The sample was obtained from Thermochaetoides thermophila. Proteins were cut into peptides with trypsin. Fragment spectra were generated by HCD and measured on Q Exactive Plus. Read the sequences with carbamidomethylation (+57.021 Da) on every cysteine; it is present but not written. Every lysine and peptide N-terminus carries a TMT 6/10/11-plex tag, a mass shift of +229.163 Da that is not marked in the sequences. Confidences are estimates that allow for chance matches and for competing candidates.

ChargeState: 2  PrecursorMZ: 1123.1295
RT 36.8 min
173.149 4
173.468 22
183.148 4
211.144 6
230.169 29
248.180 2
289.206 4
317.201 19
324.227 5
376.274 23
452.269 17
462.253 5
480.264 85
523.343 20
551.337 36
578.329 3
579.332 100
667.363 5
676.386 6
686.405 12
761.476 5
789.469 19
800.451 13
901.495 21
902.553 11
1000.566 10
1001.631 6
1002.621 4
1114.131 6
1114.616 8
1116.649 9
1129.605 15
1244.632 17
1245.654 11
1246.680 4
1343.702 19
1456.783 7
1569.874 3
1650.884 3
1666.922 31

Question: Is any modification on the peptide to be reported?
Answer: No modification to report.

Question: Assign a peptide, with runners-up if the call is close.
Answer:
#1 SYVPIIVDEVTNYFK, 99%

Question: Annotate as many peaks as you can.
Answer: y1 at 376.274, y2 at 523.343, y3 at 686.405, y4 at 800.451, y5 at 901.495, y6 at 1000.566, y7 at 1129.605, y8 at 1244.632, y9 at 1343.702, y10 at 1456.783, y11 at 1569.874, y12 at 1666.922, b1 at 317.201, b2 at 480.264, b3 at 579.332, b4 at 676.386, b5 at 789.469, b6 at 902.553, b8 at 1116.649, b2-18 at 462.253, a1 at 289.206, a2 at 452.269, a3 at 551.337, a5 at 761.476, precursor-18(2+) at 1114.131, precursor-17(2+) at 1114.616, int. PI-28 at 183.148, int. PI at 211.144, int. PII at 324.227, int. PIIVDE at 667.363, tag ion at 230.169

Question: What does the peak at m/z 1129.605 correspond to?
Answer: m/z 1129.605: y7, the last 7 residues (EVTNYFK), charge 1+.

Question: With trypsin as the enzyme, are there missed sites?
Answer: No.

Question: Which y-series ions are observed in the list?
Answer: y1, y2, y3, y4, y5, y6, y7, y8, y9, y10, y11 and y12.